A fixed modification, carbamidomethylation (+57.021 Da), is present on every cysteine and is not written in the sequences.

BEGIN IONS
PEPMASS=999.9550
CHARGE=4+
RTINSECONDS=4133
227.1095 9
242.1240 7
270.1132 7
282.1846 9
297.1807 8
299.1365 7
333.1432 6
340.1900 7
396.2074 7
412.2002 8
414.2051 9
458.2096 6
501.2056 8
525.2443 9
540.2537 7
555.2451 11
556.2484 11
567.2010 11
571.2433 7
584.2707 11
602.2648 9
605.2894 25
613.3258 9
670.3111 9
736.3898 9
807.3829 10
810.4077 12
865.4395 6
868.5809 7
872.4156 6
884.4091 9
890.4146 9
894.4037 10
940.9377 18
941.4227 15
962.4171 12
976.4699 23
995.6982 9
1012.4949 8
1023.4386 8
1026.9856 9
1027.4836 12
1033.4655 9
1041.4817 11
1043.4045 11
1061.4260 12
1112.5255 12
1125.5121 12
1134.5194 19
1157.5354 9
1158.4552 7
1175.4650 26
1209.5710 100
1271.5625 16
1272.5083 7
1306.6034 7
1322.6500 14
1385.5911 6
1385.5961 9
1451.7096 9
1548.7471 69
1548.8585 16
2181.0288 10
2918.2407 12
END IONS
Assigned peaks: 807.3829 y7+; 1041.4817 y9+ +FS; 1112.5255 y10+ +A; 1209.5710 y11+ +P; 605.2894 y11++; 1322.6500 y12+ +I; 1451.7096 y13+ +E; 1548.7471 y14+ +P; 810.4077 y15++ +A; 890.4146 y16++ +C; 940.9377 y17++ +T; 976.4699 y18++ +A; 1026.9856 y19++ +T; 2181.0288 y20+ +Q; 1134.5194 y21++ +S; 1306.6034 y24++ +ACL; 1012.4949 y28+++; 1061.4260 b10+; 1175.4650 b11+ +N; 1272.5083 b12+ +P; 1385.5961 b13+ +L; 1125.5121 y21-H2O++; 1043.4045 b10-H2O+; 1158.4552 b11-NH3+; 995.6982 parent-NH3++++; 540.2537 int PAFSH; 1027.4836 y19++ iso1
Rank 1: EGQDATACEVNPLACLSQTATCAPEIPAFSHGGFAYR
Conf.: almost certain
Chemical formula: C170H258N48O58S3 | Precursor error: +0.8 ppm | Bonds covered: 19 of 36 | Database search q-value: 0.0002 | Protein match: Amine oxidase [copper-containing] 3 (Aoc3, O70423) | Protein positions: 727-763 | Measured neutral mass: 3995.791 Da | Stretches of unproven order: E1-E9, A14-L16, F29-S30, H31-R37

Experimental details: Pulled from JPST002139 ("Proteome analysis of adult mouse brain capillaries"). Sample: Mus musculus. Sample details: time: adult. enzyme=trypsin. Measured on TripleTOF 5600.